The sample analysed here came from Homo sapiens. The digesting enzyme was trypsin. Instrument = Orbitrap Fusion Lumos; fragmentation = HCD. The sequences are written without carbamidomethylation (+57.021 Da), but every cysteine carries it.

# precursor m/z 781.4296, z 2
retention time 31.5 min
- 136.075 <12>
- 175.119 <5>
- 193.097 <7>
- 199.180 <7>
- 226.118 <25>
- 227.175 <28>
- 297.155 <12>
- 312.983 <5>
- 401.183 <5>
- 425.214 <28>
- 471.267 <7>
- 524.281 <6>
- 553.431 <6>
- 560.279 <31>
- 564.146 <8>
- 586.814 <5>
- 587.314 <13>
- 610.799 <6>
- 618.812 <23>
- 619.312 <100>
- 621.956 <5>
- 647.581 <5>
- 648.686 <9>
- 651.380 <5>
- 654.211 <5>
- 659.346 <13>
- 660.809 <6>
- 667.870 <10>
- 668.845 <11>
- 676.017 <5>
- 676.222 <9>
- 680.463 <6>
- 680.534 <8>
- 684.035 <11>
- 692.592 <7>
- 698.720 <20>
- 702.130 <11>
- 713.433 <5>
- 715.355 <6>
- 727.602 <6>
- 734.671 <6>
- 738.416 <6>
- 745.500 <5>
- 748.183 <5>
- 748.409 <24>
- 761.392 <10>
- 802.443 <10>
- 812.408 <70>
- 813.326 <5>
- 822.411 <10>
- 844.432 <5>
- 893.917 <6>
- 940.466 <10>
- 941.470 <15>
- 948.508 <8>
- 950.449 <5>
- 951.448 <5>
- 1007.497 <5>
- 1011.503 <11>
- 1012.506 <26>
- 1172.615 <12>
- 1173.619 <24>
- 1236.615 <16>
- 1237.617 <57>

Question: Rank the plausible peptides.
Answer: LLVPQAQPPM(ox)PAQR
Probability: 99%

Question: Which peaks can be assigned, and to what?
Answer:
175.119 y1
199.180 a2
227.175 b2
297.155 int(PQA)
425.214 int(PQAQ)
471.267 y4
586.814 y11-CH4SO++
618.812 y11++
715.355 y6
748.409 y7-CH4SO
812.408 y7
940.466 y8
1011.503 y9
1172.615 y11-CH4SO
1236.615 y11

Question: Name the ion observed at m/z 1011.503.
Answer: The peak at m/z 1011.503 is the ion y9, which here means the last 9 residues (AQPPMPAQR), charge 1+.

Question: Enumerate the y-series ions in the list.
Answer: y1, y4, y6, y7, y8, y9 and y11.

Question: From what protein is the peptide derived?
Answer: SWI/SNF-related matrix-associated actin-dependent regulator of chromatin subfamily D member 2 (SMARCD2, Q92925), residues 119 to 132.